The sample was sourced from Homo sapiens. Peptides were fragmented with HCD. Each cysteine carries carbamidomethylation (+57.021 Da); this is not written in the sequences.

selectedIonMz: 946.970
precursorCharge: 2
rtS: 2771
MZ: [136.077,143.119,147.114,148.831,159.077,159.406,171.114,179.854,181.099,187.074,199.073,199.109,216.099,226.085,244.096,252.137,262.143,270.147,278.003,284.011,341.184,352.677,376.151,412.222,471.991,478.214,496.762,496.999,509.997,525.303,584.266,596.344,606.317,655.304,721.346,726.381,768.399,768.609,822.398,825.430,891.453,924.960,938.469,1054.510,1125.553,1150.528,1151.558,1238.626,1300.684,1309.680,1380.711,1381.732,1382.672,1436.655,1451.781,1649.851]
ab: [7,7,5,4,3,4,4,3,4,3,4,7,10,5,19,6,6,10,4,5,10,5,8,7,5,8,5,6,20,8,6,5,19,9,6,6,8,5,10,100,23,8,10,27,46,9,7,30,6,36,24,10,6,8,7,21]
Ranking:
- NEPTAAALAYGLDKSEDK, 99%
Mods: none; Formula: C81H129N21O31; Calculated monoisotopic mass: 1891.9163 Da; Protein: Stress-70 protein, mitochondrial (HSPA9, P38646); Taxon: Homo sapiens; Precursor neutral mass: 1891.925 Da; Order not fixed by the main ion series: N1-E2, P3-T4, G11-L12, S15-E16
Assigned peaks: 136.08 imm(Y), 143.12 internal-GL-CO, 147.11 y_1, 171.11 internal-GL, 181.10 internal-PT-H2O, 199.11 internal-PT, 216.10 a_2, 226.09 b_2-H2O, 244.10 b_2, 252.14 internal-PTA-H2O, 262.14 y_2, 270.15 internal-PTA, 341.18 internal-PTAA, 412.22 internal-PTAAA, 478.21 y_4, 584.27 b_6, 606.32 y_5, 655.30 b_7, 721.35 y_6, 726.38 y_14²⁺, 768.40 b_8, 822.40 b_9-NH3, 825.43 y_16²⁺, 891.45 y_8, 938.47 precursor-NH3²⁺, 1054.51 y_9, 1125.55 y_10, 1238.63 y_11, 1309.68 y_12, 1380.71 y_13, 1649.85 y_16